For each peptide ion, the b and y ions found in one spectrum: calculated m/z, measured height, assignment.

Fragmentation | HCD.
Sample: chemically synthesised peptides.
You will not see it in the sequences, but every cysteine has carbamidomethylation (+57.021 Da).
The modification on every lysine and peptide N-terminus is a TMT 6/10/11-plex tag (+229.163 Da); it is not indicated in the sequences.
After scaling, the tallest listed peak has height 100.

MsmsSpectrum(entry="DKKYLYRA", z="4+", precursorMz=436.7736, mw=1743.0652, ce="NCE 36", peaks=[
    (246.156, 4, "y2"),
    (345.197, 39, "b1"),
    (351.731, 14, "b2^2+"),
    (353.909, 36, "b3^3+"),
    (408.264, 71, "b4^3+"),
    (409.219, 11, "y3"),
    (445.958, 100, "b5^3+"),
    (467.299, 37, "y7^3+"),
    (500.313, 86, "b6^3+"),
    (521.816, 14, "y6^2+"),
    (522.303, 19, "y4"),
    (611.892, 4, "b4^2+"),
    (668.434, 4, "b5^2+"),
    (685.367, 12, "y5")
])

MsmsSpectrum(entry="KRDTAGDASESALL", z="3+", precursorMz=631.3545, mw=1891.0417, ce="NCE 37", peaks=[
    (132.102, 16, "y1"),
    (245.186, 28, "y2"),
    (372.268, 2, "b2^2+"),
    (429.782, 23, "b3^2+"),
    (480.306, 2, "b4^2+"),
    (515.824, 2, "b5^2+"),
    (601.848, 100, "b7^2+"),
    (637.367, 25, "b8^2+"),
    (680.883, 33, "b9^2+"),
    (745.404, 74, "b10^2+"),
    (788.920, 88, "b11^2+"),
    (824.439, 41, "b12^2+"),
    (858.556, 2, "b3"),
    (880.981, 2, "b13^2+")
])

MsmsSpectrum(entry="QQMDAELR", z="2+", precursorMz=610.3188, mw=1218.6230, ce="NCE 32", peaks=[
    (175.119, 38, "y1"),
    (288.203, 100, "y2"),
    (358.229, 18, "b1"),
    (486.287, 11, "b2"),
    (488.283, 72, "y4"),
    (603.310, 5, "y5"),
    (617.328, 6, "b3"),
    (732.355, 82, "b4"),
    (734.350, 4, "y6"),
    (803.392, 20, "b5"),
    (862.409, 15, "y7"),
    (932.435, 97, "b6"),
    (1045.519, 18, "b7")
])

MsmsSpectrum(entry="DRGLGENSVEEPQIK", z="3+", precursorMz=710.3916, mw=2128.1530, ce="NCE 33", peaks=[
    (251.153, 5, "b2^2+"),
    (309.213, 3, "y3^2+"),
    (345.197, 61, "b1"),
    (357.739, 21, "y4^2+"),
    (364.716, 3, "b5^2+"),
    (376.276, 100, "y1"),
    (429.238, 12, "b6^2+"),
    (486.259, 13, "b7^2+"),
    (489.360, 45, "y2"),
    (529.775, 39, "b8^2+"),
    (579.309, 17, "b9^2+"),
    (617.418, 16, "y3"),
    (643.831, 47, "b10^2+"),
    (708.352, 33, "b11^2+"),
    (714.471, 71, "y4"),
    (756.878, 5, "b12^2+"),
    (820.908, 8, "b13^2+"),
    (843.514, 7, "y5"),
    (892.989, 12, "y14^2+"),
    (971.511, 4, "b7"),
    (972.556, 10, "y6"),
    (1058.543, 4, "b8"),
    (1157.611, 4, "b9"),
    (1286.654, 4, "b10"),
    (1415.696, 4, "b11")
])

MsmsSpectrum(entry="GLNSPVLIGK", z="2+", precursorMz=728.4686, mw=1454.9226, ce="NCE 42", peaks=[
    (287.192, 66, "b1"),
    (376.276, 33, "y1"),
    (400.276, 47, "b2"),
    (433.297, 100, "y2"),
    (514.319, 81, "b3"),
    (546.381, 52, "y3"),
    (601.351, 72, "b4"),
    (659.465, 42, "y4"),
    (698.403, 7, "b5"),
    (758.534, 5, "y5"),
    (797.472, 60, "b6"),
    (855.586, 33, "y6"),
    (910.556, 48, "b7"),
    (942.619, 8, "y7"),
    (1023.640, 15, "b8"),
    (1056.661, 6, "y8"),
    (1080.661, 4, "b9"),
    (1169.745, 1, "y9")
])

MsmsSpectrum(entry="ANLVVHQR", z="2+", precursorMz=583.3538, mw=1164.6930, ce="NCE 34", peaks=[
    (175.119, 100, "y1"),
    (301.207, 41, "b1"),
    (303.178, 22, "y2"),
    (415.250, 26, "b2"),
    (432.269, 26, "b6^2+"),
    (440.236, 19, "y3"),
    (496.298, 37, "b7^2+"),
    (528.334, 44, "b3"),
    (539.305, 29, "y4"),
    (627.403, 85, "b4"),
    (638.373, 27, "y5"),
    (726.471, 95, "b5"),
    (751.457, 13, "y6"),
    (863.530, 34, "b6"),
    (865.500, 41, "y7"),
    (991.589, 35, "b7")
])

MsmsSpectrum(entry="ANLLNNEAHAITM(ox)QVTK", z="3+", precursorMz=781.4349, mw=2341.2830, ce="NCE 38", peaks=[
    (301.207, 10, "b1"),
    (376.276, 52, "y1"),
    (415.250, 14, "b2"),
    (426.247, 1, "y5^2+"),
    (477.323, 59, "y2"),
    (528.334, 34, "b3"),
    (576.392, 32, "y3"),
    (603.825, 93, "b9^2+"),
    (637.360, 3, "y9^2+"),
    (639.344, 59, "b10^2+"),
    (641.418, 38, "b4"),
    (672.879, 2, "y10^2+"),
    (695.886, 17, "b11^2+"),
    (704.450, 24, "y4"),
    (737.400, 13, "y11^2+"),
    (746.409, 6, "b12^2+"),
    (755.461, 30, "b5"),
    (819.927, 1, "b13^2+"),
    (851.486, 7, "y5"),
    (869.504, 20, "b6"),
    (883.956, 2, "b14^2+"),
    (952.534, 12, "y6"),
    (998.547, 53, "b7"),
    (1065.618, 7, "y7"),
    (1069.584, 100, "b8"),
    (1136.655, 5, "y8"),
    (1206.643, 5, "b9"),
    (1277.680, 2, "b10"),
    (1390.764, 1, "b11")
])

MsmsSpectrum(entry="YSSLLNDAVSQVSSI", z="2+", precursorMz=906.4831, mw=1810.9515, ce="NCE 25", peaks=[
    (219.134, 14, "y2"),
    (306.166, 5, "y3"),
    (405.234, 14, "y4"),
    (533.293, 10, "y5"),
    (567.298, 7, "b3"),
    (620.325, 26, "y6"),
    (680.382, 16, "b4"),
    (793.466, 26, "b5"),
    (907.509, 16, "b6"),
    (1022.536, 14, "b7"),
    (1093.573, 45, "b8"),
    (1192.641, 100, "b9"),
    (1279.673, 19, "b10"),
    (1407.732, 16, "b11")
])

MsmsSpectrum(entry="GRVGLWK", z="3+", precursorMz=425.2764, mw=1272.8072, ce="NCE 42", peaks=[
    (222.150, 29, "b2^2+"),
    (287.192, 9, "b1"),
    (300.195, 8, "b4^2+"),
    (356.737, 5, "b5^2+"),
    (376.276, 100, "y1"),
    (416.268, 2, "y5^2+"),
    (443.293, 4, "b2"),
    (449.777, 4, "b6^2+"),
    (562.355, 72, "y2"),
    (599.383, 5, "b4"),
    (675.439, 6, "y3"),
    (712.467, 5, "b5"),
    (732.461, 14, "y4"),
    (831.529, 5, "y5"),
    (898.546, 2, "b6")
])

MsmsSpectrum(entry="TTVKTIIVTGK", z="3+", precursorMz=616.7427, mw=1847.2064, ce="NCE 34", peaks=[
    (331.218, 10, "b1"),
    (376.276, 9, "y1"),
    (432.266, 5, "b2"),
    (433.297, 23, "y2"),
    (444.800, 17, "b4^2+"),
    (495.323, 44, "b5^2+"),
    (531.334, 6, "b3"),
    (534.345, 49, "y3"),
    (551.865, 100, "b6^2+"),
    (608.407, 91, "b7^2+"),
    (633.413, 45, "y4"),
    (657.942, 36, "b8^2+"),
    (659.447, 10, "y8^2+"),
    (708.466, 13, "b9^2+"),
    (708.981, 12, "y9^2+"),
    (736.976, 3, "b10^2+"),
    (746.497, 39, "y5"),
    (759.505, 11, "y10^2+"),
    (859.581, 7, "y6"),
    (960.629, 6, "y7"),
    (989.640, 2, "b5"),
    (1102.724, 1, "b6"),
    (1215.808, 2, "b7"),
    (1314.876, 1, "b8")
])